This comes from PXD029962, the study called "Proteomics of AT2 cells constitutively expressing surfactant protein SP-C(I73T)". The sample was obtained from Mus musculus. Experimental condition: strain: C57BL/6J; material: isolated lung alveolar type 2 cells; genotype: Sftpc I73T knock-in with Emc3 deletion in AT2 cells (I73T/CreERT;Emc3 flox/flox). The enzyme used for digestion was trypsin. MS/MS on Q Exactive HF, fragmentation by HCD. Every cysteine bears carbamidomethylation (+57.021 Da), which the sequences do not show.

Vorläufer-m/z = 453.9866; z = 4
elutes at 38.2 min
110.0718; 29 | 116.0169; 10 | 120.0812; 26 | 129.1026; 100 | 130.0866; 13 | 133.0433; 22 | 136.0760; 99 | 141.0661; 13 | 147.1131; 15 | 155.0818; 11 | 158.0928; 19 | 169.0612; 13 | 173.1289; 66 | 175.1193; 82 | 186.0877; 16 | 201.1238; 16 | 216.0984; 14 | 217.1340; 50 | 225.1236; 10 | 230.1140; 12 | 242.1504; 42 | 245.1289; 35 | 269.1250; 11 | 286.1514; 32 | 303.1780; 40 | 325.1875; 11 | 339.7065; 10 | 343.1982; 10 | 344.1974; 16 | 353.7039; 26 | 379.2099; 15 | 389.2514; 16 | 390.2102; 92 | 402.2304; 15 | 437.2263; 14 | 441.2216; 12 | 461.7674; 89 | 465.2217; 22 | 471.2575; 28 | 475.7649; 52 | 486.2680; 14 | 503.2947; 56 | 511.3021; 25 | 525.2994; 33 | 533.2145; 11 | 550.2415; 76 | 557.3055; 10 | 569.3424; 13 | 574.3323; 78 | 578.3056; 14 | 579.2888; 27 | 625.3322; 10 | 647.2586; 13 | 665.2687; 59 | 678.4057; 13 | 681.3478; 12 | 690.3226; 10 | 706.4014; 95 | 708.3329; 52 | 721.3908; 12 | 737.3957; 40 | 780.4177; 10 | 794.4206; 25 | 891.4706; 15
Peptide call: KLGAQAHPFVVDCSQR
Est. probability: 0.99
Modified residues: only the fixed ones | Formula: C78H125N25O23S | Precursor mass error: +4.0 ppm | Intensity explained: 41% | Bonds covered: 10 of 15 | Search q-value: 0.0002 | Protein's organism: Mus musculus
Interpreted peaks:
110.0718; 29 = imm H | 116.0169; 10 = ? | 120.0812; 26 = imm F | 129.1026; 100 = ? | 130.0866; 13 = ? | 133.0433; 22 = imm C(cam) | 136.0760; 99 = ? | 141.0661; 13 = ? | 147.1131; 15 = ? | 155.0818; 11 = ? | 158.0928; 19 = y1-NH3 | 169.0612; 13 = ? | 173.1289; 66 = ? | 175.1193; 82 = y1 | 186.0877; 16 = ? | 201.1238; 16 = ? | 216.0984; 14 = ? | 217.1340; 50 = ? | 225.1236; 10 = ? | 230.1140; 12 = ? | 242.1504; 42 = internal LGA | 245.1289; 35 = ? | 269.1250; 11 = ? | 286.1514; 32 = y2-NH3 | 303.1780; 40 = y2 | 325.1875; 11 = ? | 339.7065; 10 = ? | 343.1982; 10 = ? | 344.1974; 16 = internal PFV | 353.7039; 26 = b7++ | 379.2099; 15 = ? | 389.2514; 16 = ? | 390.2102; 92 = y3 | 402.2304; 15 = b8++ | 437.2263; 14 = ? | 441.2216; 12 = ? | 461.7674; 89 = ? | 465.2217; 22 = ? | 471.2575; 28 = ? | 475.7649; 52 = b9++ | 486.2680; 14 = ? | 503.2947; 56 = ? | 511.3021; 25 = ? | 525.2994; 33 = b10++ | 533.2145; 11 = y4-NH3 | 550.2415; 76 = y4 | 557.3055; 10 = ? | 569.3424; 13 = b6 | 574.3323; 78 = ? | 578.3056; 14 = ? | 579.2888; 27 = ? | 625.3322; 10 = ? | 647.2586; 13 = y5-H2O | 665.2687; 59 = y5 | 678.4057; 13 = a7 | 681.3478; 12 = ? | 690.3226; 10 = ? | 706.4014; 95 = b7 | 708.3329; 52 = ? | 721.3908; 12 = ? | 737.3957; 40 = ? | 780.4177; 10 = ? | 794.4206; 25 = ? | 891.4706; 15 = ?